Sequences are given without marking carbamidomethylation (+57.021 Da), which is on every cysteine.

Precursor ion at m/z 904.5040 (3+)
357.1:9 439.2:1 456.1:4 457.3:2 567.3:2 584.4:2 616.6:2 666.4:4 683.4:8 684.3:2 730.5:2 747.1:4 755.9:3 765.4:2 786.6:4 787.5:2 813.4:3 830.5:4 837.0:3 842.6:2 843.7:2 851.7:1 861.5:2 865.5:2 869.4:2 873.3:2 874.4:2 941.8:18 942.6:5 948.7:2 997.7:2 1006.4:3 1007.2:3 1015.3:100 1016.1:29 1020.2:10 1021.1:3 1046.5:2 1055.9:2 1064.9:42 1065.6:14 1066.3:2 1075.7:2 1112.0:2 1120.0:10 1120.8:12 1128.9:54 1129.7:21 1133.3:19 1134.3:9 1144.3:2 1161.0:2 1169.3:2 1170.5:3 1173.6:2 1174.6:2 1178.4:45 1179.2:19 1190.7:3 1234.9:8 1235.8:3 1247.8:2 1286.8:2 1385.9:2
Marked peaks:
m/z 730.5: y(6)
m/z 1173.6: y(10)
m/z 1385.9: y(12)
m/z 842.6: y(15)²⁺
m/z 941.8: y(17)²⁺
m/z 1015.3: y(18)²⁺
m/z 1064.9: y(19)²⁺
m/z 1128.9: y(20)²⁺
m/z 1178.4: y(21)²⁺
m/z 1234.9: y(22)²⁺
m/z 357.1: b(3)
m/z 456.1: b(4)
m/z 683.4: b(6)
m/z 830.5: b(7)
m/z 567.3: b(5)-NH3
m/z 666.4: b(6)-NH3
m/z 1120.0: y(20)-H2O²⁺ or y(20)-NH3²⁺
m/z 457.3: b(4) iso1
m/z 684.3: b(6) iso1
m/z 1174.6: y(10) iso1
Peptide: NEIVQVFTPQAVVISNELLENVKK
Assignment confidence: near certain
Modifications: none
Chemical formula: C122H203N31O38
Monoisotopic mass: 2710.4905 Da
Precursor mass error: -0.1 ppm
Intensity explained: 60%
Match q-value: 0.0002
Organism: Trypanosoma cruzi
Precursor neutral mass: 2710.490 Da
Order not shown by the fragments: N1-E2, T8-P9, Q10-V12, V13-I14, S15-L18, L19-K24

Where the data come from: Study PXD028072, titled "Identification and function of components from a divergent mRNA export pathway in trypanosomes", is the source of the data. Species sampled: Trypanosoma cruzi Dm28c. Experimental condition: strain: Dm28c; genotype: wild type. Enzymatic digestion was performed using trypsin. The experiment used LTQ Orbitrap XL ETD as its mass spectrometer. Fragments were measured at unit resolution, so match them within 0.5 m/z.